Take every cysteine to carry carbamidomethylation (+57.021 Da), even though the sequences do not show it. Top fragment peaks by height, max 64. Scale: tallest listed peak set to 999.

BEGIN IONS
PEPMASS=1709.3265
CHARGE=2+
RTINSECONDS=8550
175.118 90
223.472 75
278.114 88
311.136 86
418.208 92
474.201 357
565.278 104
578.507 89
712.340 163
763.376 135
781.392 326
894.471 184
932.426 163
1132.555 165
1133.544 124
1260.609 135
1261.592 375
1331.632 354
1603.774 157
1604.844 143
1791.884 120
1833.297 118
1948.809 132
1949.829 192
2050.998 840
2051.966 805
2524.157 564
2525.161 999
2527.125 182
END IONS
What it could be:
1. FYLTGAAGIPFNDPYSTGTIAGASLGYFFNER (highly likely)
Mods: none | Molecular formula: C160H225N37O47 | Theoretical neutral mass: 3416.6354 Da | Share of listed intensity explained: 65% | Bonds covered: 12 of 31 | Protein's organism: Bdellovibrio bacteriovorus | Neutral mass: 3416.638 Da
Peak labels: 175.118 y1 | 418.208 y3 | 565.278 y4 | 712.340 y5 | 932.426 y7 | 1132.555 y9 | 1260.609 y11 | 1331.632 y12 | 2050.998 y19 | 2524.157 y23 | 311.136 b2 | 781.392 b8 | 894.471 b9 | 763.376 b8-18 | 474.201 internal-PFND | 2525.161 y23 13C

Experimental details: Recorded for this sample: organism: Bdellovibrio bacteriovorus; material: cells; extract: whole cell extract; method: Q Exactive, HCD, 120 min gradient. Enzyme: trypsin. Fragment ions were generated by HCD.